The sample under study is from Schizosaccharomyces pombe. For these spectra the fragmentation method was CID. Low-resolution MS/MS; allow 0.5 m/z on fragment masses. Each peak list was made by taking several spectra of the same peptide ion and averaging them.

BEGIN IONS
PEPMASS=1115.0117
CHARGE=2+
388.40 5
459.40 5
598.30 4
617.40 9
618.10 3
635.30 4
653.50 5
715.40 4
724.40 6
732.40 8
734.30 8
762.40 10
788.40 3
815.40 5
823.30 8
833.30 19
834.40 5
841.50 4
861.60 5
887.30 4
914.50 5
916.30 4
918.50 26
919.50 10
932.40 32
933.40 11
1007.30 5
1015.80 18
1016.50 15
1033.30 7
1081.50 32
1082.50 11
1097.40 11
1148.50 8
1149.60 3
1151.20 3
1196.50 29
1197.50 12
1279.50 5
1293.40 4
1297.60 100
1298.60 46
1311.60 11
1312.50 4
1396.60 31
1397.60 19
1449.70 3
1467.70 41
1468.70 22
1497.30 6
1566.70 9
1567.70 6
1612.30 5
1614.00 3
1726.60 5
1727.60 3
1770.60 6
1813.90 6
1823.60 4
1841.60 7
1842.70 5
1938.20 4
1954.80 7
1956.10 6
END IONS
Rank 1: VVGC[Carbamidomethyl]SC[Carbamidomethyl]VAVTDYGEDSAALQK - 0.99
Calculated monoisotopic mass: 2228.0089 Da
Protein: Small ribosomal subunit protein eS12A (rps1201, O14062)
Position in protein: 118-138
Species: Schizosaccharomyces pombe
Stretches of unproven order: G3-C4, S5-C6, S16-A17, Q20-K21
Matched peaks:
1297.60 y12
1298.60 y12 M+1
1467.70 y14
1081.50 y10
932.40 b9
1396.60 y13
1196.50 y11
918.50 y9
1468.70 y14 M+1
833.30 b8
1397.60 y13 M+1
1015.80 y19^2+
1197.50 y11 M+1
1082.50 y10 M+1
933.40 b9 M+1
1311.60 b12
762.40 b7
919.50 y9 M+1
1566.70 y15
617.40 y6
1148.50 b11
732.40 y7
734.30 a7
1954.80 b19
1813.90 y17
1567.70 y15 M+1
1770.60 b17
861.60 y8
815.40 b8-H2O
834.40 b8 M+1
914.50 b9-H2O
459.40 y4
1279.50 y12-H2O
388.40 y3
1312.50 b12 M+1
715.40 y7-NH3
635.30 a6
1449.70 y14-H2O
1149.60 b11 M+1